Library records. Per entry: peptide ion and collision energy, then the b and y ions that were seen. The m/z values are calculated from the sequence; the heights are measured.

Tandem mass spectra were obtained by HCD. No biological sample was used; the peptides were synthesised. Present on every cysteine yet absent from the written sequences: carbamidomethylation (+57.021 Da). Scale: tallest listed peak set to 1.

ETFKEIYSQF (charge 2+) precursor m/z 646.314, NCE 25
- 166.086 (1.000) y1+
- 231.098 (0.124) b2+
- 294.145 (0.518) y2+
- 381.177 (0.292) y3+
- 456.229 (0.146) b7++
- 499.745 (0.153) b8++
- 506.261 (0.057) b4+
- 544.240 (0.242) y4+
- 563.774 (0.086) b9++
- 635.304 (0.193) b5+
- 748.388 (0.763) b6+
- 911.451 (0.818) b7+
- 914.462 (0.114) y7+
- 998.483 (0.467) b8+
- 1061.530 (0.276) y8+
- 1126.542 (0.360) b9+

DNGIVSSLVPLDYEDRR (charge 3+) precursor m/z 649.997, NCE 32
- 175.119 (0.122) y1+
- 230.077 (0.268) b2+
- 287.099 (0.466) b3+
- 331.220 (0.164) y2+
- 369.680 (0.051) y5++
- 400.183 (0.069) b4+
- 446.247 (0.032) y3+
- 532.262 (0.260) y8++
- 575.290 (0.022) y4+
- 581.796 (0.079) y9++
- 586.283 (0.029) b6+
- 638.338 (0.066) y10++
- 681.854 (0.179) y11++
- 725.370 (0.650) y12++
- 738.353 (0.117) y5+
- 774.904 (1.000) y13++
- 831.446 (0.098) y14++
- 859.957 (0.197) y15++
- 1063.517 (0.122) y8+

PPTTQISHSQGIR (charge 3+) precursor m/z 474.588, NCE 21
- 175.119 (0.084) y1+
- 345.224 (0.040) y3+
- 349.191 (0.101) y6++
- 392.707 (0.025) y7++
- 431.725 (0.190) b8++
- 449.249 (0.023) y8++
- 473.283 (0.072) y4+
- 525.267 (0.042) b5+
- 539.270 (0.068) b10++
- 560.315 (0.266) y5+
- 563.802 (0.072) y10++
- 614.326 (0.203) y11++
- 638.351 (0.034) b6+
- 662.852 (1.000) y12++
- 697.374 (0.039) y6+
- 725.383 (0.108) b7+
- 784.406 (0.031) y7+

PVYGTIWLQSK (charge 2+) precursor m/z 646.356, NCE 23
- 147.113 (0.270) y1+
- 197.128 (1.000) b2+
- 234.145 (0.199) y2+
- 360.192 (0.201) b3+
- 362.203 (0.107) y3+
- 417.213 (0.051) b4+
- 475.287 (0.101) y4+
- 548.295 (0.123) y9++
- 631.345 (0.206) b6+
- 661.367 (0.233) y5+
- 817.424 (0.168) b7+
- 875.499 (0.107) y7+
- 932.520 (0.316) y8+
- 1095.583 (0.941) y9+
- 1194.652 (0.089) y10+

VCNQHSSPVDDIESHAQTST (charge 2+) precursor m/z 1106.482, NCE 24
- 436.204 (0.146) y4+
- 502.208 (0.124) b4+
- 639.267 (0.223) b5+
- 644.300 (0.246) y6+
- 726.299 (0.361) b6+
- 731.332 (0.306) y7+
- 813.331 (0.415) b7+
- 888.884 (0.448) b16++
- 952.913 (1.000) b17++
- 973.458 (0.112) y9+
- 976.933 (0.219) y18++
- 1003.437 (0.436) b18++
- 1046.953 (0.268) b19++
- 1088.485 (0.619) y10+
- 1124.479 (0.318) b10+
- 1352.590 (0.133) b12+
- 1399.634 (0.413) y13+
- 1481.633 (0.242) b13+
- 1486.666 (0.246) y14+
- 1573.698 (0.225) y15+

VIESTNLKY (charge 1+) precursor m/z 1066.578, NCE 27
- 213.160 (0.163) b2+
- 310.176 (0.236) y2+
- 342.202 (0.167) b3+
- 423.260 (0.107) y3+
- 429.234 (0.130) b4+
- 530.282 (0.080) b5+
- 537.303 (0.269) y4+
- 638.351 (0.223) y5+
- 644.325 (0.682) b6+
- 725.383 (0.415) y6+
- 757.409 (1.000) b7+
- 854.425 (0.311) y7+
- 885.504 (0.214) b8+
- 967.509 (0.069) y8+

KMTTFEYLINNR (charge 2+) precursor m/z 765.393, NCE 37
- 175.119 (0.338) y1+
- 260.143 (0.252) b2+
- 289.162 (0.141) y2+
- 361.190 (0.117) b3+
- 403.205 (0.279) y3+
- 462.238 (0.023) b4+
- 516.289 (0.326) y4+
- 564.294 (0.016) b9++
- 609.307 (0.037) b5+
- 629.373 (0.359) y5+
- 738.349 (0.043) b6+
- 792.436 (0.851) y6+
- 901.412 (0.027) b7+
- 921.479 (0.685) y7+
- 1068.547 (0.679) y8+
- 1169.595 (0.613) y9+
- 1270.643 (1.000) y10+
- 1401.683 (0.512) y11+

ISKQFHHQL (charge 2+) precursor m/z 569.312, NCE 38
- 132.102 (0.067) y1+
- 201.123 (0.188) b2+
- 260.160 (0.194) y2+
- 397.219 (1.000) y3+
- 457.277 (0.097) b4+
- 469.254 (0.112) y7++
- 503.764 (0.100) b8++
- 512.770 (0.346) y8++
- 534.278 (0.370) y4+
- 681.347 (0.235) y5+
- 741.404 (0.187) b6+
- 809.405 (0.359) y6+
- 878.463 (0.093) b7+
- 937.500 (0.182) y7+
- 1024.532 (0.292) y8+

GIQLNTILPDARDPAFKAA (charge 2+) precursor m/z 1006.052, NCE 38
- 161.092 (0.013) y2+
- 171.113 (0.289) b2+
- 289.187 (0.177) y3+
- 299.171 (0.760) b3+
- 412.255 (0.124) b4+
- 436.255 (0.049) y4+
- 507.293 (0.054) y5+
- 526.298 (0.024) b5+
- 604.345 (0.144) y6+
- 627.346 (0.076) b6+
- 719.372 (0.020) y7+
- 875.473 (0.096) y8+
- 946.510 (1.000) y9+
- 1061.537 (0.061) y10+
- 1158.590 (0.629) y11+
- 1271.674 (0.342) y12+
- 1384.758 (0.166) y13+
- 1407.759 (0.126) b13+
- 1485.806 (0.144) y14+
- 1599.849 (0.137) y15+
- 1712.933 (0.049) y16+

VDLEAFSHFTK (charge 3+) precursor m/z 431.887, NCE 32
- 147.113 (0.264) y1+
- 215.103 (0.511) b2+
- 248.160 (0.196) y2+
- 310.164 (0.073) y5++
- 328.187 (0.093) b3+
- 383.698 (0.109) y6++
- 395.229 (0.238) y3+
- 419.216 (0.129) y7++
- 483.738 (0.056) y8++
- 532.288 (0.268) y4+
- 540.280 (0.063) y9++
- 597.793 (0.057) y10++
- 619.320 (0.543) y5+
- 766.388 (0.547) y6+
- 837.425 (1.000) y7+
- 966.468 (0.689) y8+

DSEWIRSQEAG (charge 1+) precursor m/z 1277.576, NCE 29
- 332.109 (0.053) b3+
- 518.188 (0.139) b4+
- 647.311 (0.062) y6+
- 787.373 (0.078) b6+
- 946.474 (0.210) y8+
- 1131.506 (0.196) b9+
- 1162.549 (1.000) y10+
- 1202.544 (0.112) b10+